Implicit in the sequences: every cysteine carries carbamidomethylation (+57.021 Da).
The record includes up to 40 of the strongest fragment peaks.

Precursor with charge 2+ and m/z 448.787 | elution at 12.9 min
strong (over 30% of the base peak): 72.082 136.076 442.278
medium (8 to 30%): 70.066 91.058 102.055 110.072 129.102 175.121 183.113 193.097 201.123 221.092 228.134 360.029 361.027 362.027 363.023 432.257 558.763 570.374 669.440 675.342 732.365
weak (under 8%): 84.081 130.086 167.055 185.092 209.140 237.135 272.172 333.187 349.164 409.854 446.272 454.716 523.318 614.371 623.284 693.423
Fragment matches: [(70.066, "immonium P"), (72.082, "immonium V"), (84.081, "immonium K-NH3"), (175.121, "y1"), (228.134, "b3"), (442.278, "y4"), (570.374, "y5"), (669.440, "y6")]
Likeliest peptide: GAVVKPAVR
P(correct): 99%
PTMs: none; Molecular formula: C40H73N13O10; Share of listed intensity explained: 30%; Bonds covered: 4 of 8; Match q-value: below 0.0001; Protein: Transcription-repair-coupling factor (mfd, Q0RCG4); Protein positions: 1193-1201; Protein's organism: Frankia alni

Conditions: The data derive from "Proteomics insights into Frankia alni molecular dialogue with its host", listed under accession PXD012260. Sample source (organism): Frankia alni ACN14a. Sample conditions: strain: ACN14a. Protein digestion was performed with trypsin. Instrument = Q Exactive.